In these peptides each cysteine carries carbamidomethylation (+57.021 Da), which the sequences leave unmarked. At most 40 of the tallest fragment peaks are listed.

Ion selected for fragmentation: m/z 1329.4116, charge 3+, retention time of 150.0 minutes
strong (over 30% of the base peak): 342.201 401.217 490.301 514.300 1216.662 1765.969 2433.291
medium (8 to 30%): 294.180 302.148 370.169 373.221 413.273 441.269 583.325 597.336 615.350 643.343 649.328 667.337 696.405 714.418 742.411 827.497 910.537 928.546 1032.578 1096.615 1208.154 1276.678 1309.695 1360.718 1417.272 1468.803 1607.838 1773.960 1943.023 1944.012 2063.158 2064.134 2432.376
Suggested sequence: IEVVPGFVITVLTWPGTNPSLPSILLNSHTDVVPVFK (0.90)
PTMs: none
Formula: C189H297N43O51
Matched intensity: 59%
Cleavages seen: 10 of 36
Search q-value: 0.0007
Taxon: Mus musculus
Explained peaks: 294.180 [y2] | 302.148 [internal-PGF] | 342.201 [b3] | 370.169 [internal-PGTN] | 401.217 [internal-LTW] | 413.273 [a4] | 441.269 [b4] | 490.301 [y4] | 514.300 [internal-PGFVI] | 615.350 [internal-PGFVIT] | 714.418 [a7] | 742.411 [b7] | 1208.154 [y23-NH3++] | 1216.662 [y23++] | 1309.695 [y24++] | 1468.803 [y13] | 1765.969 [y16] | 2063.158 [y19]

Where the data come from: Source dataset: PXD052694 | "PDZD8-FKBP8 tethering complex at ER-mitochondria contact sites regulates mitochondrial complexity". The origin of the sample is Mus musculus. Proximity labeling with TurboID knocked into the endogenous Pdzd8 locus of mouse Neuro2a cells was used to identify proteins near PDZD8 at ER-mitochondria contact sites. Cells were labeled with biotin and biotinylated peptides were enriched and identified by LC-MS/MS. The sample: strain: Neuro2a; material: cells; genotype: Pdzd8-V5-TurboID knock-in; treatment: biotin; dose: 50 µM; time: 30 min; medium: DMEM complete; extract: streptavidin-enriched biotinylated peptides. Protease: trypsin. MS used: Q Exactive.